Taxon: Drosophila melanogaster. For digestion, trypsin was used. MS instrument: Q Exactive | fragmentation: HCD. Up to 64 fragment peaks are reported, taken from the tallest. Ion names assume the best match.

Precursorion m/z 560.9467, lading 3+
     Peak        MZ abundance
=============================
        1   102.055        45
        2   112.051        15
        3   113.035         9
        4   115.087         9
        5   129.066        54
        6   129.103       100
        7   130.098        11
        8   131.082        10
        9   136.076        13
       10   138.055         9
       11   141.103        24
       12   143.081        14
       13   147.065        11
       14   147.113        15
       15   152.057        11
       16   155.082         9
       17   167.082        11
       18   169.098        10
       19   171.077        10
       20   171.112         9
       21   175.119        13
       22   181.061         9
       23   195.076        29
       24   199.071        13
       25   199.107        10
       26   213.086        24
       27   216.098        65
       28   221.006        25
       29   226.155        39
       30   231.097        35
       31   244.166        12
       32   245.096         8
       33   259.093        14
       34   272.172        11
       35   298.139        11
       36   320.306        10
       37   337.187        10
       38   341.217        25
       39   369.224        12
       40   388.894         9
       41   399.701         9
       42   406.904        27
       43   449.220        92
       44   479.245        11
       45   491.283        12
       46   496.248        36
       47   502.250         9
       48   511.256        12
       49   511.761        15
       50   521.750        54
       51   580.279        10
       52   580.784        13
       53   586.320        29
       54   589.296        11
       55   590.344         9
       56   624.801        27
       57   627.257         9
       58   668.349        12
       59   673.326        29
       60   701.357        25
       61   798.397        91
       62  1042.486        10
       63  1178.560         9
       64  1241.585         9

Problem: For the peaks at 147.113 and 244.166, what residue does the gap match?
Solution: The spacing of 97.053 matches proline (P), whose residue mass is 97.053.

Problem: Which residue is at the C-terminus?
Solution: Lysine (K).

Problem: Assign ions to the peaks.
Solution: 129.103 (y1-H2O), 798.397 (y8), 216.098 (b2), 521.750 (y10^2), 226.155 (y2-H2O), 586.320 (y6), 341.217 (y3), 147.113 (y1), 199.071 (b2-NH3), 244.166 (y2), 1042.486 (y10), 1178.560 (b11-H2O), 171.112 (y3^2), 399.701 (y8^2)

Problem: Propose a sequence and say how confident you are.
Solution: TNPKPTPM(ox)PDTSGPPK, 0.99